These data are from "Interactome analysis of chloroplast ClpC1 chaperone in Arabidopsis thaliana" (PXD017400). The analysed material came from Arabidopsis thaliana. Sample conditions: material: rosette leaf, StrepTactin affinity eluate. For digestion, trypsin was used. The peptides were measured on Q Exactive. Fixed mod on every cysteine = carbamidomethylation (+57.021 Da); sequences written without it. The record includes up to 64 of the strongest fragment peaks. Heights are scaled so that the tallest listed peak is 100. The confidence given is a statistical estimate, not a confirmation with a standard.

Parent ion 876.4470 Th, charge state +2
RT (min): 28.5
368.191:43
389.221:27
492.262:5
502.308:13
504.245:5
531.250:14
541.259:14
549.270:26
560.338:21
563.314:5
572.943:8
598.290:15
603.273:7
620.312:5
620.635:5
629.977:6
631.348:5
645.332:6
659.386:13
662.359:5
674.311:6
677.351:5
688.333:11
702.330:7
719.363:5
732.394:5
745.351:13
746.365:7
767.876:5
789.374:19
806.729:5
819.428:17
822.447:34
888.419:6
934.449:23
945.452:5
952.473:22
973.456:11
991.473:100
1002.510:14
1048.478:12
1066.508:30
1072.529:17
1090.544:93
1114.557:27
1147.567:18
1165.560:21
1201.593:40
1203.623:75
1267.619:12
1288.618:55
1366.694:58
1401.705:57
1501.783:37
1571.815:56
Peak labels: none
Proposed peptides: no reliable match